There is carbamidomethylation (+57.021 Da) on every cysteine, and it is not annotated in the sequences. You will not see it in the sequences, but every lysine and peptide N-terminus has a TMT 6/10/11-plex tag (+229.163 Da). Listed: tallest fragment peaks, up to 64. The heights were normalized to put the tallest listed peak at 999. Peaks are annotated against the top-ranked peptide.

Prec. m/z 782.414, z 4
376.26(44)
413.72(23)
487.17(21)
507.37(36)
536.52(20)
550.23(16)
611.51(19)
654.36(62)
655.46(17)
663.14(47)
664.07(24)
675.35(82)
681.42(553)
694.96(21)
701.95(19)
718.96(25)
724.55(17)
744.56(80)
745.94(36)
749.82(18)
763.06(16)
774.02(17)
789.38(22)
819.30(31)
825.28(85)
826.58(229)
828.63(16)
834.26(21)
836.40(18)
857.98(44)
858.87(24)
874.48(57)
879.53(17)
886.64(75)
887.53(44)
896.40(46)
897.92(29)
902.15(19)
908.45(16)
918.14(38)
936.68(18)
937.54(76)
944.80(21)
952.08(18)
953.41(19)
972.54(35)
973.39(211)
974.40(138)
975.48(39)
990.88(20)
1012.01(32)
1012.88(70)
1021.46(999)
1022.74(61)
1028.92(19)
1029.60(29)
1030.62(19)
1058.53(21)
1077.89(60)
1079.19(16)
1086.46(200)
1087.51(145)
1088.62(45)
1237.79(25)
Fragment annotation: y1 (376.26); y2 (507.37); y3 (654.36); y5 (896.40); y10 2+ (745.94); y11 2+ (789.38); y12 2+ (857.98); y13 2+ (886.64); y15 2+ (972.54); y16 2+ (1021.46); y16 3+ (681.42); b2 (550.23); b3 (663.14); b5 (973.39); b6 (1086.46); b19 3+ (825.28); y16-H2O 2+ (1012.01); y16-H2O 3+ or y16-NH3 3+ (675.35); y3 isotope (655.46); b3 isotope (664.07); b5 isotope (974.40); b6 isotope (1087.51)
Hits:
1) CCLYFIPATGHSLRPLDIEFMK (near certain)
Mods: only the fixed ones
Formula: C137[13C]8H226N32[15N]2O36S3
Calculated monoisotopic mass: 3125.6270 Da
Share of listed intensity explained: 67%
Bonds covered: 13 of 21
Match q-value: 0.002
Protein match: Septin-9 (SEPTIN9, Q9UHD8)
Protein positions: 410-431
Order not shown by the fragments: C1-C2, Y4-F5, A8-T9, L13-D17, I18-E19

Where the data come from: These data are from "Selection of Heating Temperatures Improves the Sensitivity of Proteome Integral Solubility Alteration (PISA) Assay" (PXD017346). The material is from Homo sapiens. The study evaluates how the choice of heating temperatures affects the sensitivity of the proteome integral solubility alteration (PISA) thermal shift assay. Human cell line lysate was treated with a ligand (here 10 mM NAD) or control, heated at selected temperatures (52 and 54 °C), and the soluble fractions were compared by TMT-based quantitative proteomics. Recorded for this sample: material: cell line lysate. Digest: trypsin. Precursors were fragmented using CID; instrument: Orbitrap Fusion. Fragment m/z values are accurate only to about 0.5.